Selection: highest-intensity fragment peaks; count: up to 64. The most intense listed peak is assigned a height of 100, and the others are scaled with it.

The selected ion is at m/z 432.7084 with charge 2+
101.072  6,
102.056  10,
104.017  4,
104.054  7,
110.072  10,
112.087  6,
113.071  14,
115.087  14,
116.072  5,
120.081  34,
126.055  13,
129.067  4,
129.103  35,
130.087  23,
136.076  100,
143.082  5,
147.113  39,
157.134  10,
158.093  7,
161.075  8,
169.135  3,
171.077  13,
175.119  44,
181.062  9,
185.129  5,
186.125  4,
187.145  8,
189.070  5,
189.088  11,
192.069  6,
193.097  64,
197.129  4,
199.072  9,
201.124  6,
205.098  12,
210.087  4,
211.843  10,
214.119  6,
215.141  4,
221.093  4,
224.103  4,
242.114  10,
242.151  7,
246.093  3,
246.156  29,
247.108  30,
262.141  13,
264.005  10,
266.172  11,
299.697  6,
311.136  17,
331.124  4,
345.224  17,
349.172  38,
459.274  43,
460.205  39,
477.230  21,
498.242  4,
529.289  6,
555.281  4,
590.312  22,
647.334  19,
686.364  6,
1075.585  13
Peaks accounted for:
147.113,y(1)
262.141,y(2)
349.172,y(3)
477.230,y(4)
590.312,y(5)
129.103,y(1)-H2O
130.087,y(1)-NH3
460.205,y(4)-NH3
247.108,a(2)
331.124,internal-QSD
101.072,imm(Q)
136.076,imm(Y)
Peptide: (-17.03)-QYIQSDK [high]
Modified residues: cyclisation to pyroglutamate on the N-terminus | Chemical formula: C38H57N9O14 | Precursor error: -0.3 ppm | Backbone bonds with an ion: 5 of 6 | Residues whose order the peaks leave open: Q1-Y2

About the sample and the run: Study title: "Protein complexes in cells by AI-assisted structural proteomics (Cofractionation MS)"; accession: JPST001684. Source species: Bacillus subtilis subsp. subtilis str. 168. Recorded for this sample: strain: 168. Cleaved with trypsin. Recorded on Q Exactive.